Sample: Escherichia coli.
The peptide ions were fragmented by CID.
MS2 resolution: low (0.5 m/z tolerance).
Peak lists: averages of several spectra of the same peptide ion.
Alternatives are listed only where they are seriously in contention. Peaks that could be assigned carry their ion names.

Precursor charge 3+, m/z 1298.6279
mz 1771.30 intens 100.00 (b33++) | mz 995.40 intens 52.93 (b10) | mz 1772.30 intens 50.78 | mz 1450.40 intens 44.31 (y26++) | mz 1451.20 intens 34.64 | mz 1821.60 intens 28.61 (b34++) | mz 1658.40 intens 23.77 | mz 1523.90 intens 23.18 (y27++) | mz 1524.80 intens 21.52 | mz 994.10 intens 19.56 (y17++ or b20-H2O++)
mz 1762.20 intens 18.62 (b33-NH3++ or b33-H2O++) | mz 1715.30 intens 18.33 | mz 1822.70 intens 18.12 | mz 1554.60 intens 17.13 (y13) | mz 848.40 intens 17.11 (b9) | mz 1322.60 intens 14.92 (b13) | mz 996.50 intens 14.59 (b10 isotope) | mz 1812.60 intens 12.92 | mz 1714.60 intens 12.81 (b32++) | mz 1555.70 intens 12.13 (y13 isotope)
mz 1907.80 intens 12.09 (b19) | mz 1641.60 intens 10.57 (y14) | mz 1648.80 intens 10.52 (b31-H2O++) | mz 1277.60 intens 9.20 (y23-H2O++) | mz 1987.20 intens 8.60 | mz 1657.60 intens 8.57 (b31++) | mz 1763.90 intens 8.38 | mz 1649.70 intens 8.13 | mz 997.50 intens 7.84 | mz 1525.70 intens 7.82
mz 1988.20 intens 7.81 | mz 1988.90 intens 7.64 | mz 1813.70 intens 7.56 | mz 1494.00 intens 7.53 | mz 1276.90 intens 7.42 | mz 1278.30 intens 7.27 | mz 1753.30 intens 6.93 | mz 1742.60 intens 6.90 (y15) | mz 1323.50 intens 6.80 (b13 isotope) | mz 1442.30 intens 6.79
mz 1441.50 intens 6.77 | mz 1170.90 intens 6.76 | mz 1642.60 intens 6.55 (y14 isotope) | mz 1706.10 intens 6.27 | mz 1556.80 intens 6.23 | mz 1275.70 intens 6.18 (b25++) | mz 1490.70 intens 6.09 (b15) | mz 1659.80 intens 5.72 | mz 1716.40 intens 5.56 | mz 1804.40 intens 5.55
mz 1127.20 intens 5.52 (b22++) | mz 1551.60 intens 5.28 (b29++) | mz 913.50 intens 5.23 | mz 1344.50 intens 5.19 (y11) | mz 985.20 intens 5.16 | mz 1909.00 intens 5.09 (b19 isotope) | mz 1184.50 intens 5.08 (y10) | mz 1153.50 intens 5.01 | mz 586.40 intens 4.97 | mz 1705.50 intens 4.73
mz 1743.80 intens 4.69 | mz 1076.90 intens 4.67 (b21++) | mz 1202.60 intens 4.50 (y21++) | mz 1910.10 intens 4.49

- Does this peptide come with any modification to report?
  Yes. Modification entry: carbamidomethylation on C26.

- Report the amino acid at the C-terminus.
  H, histidine.

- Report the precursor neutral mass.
  3892.862 Da, where the mass equals 3 times (m/z − 1.00728).

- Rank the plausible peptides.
  HLAGAAIDVFPTEPATNSDPFTSPLC(cam)EFDNVLLTPH, 99%

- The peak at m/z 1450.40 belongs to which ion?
  At m/z 1450.40: y26++, corresponding to the last 26 residues (PTEPATNSDPFTSPLCEFDNVLLTPH), charge 2+.

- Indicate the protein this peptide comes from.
  D-3-phosphoglycerate dehydrogenase (serA, P0A9T0), residues 257 to 292.

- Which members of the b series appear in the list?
  b9, b10, b13, b15, b19, b21, b22, b25, b29, b31, b32, b33 and b34.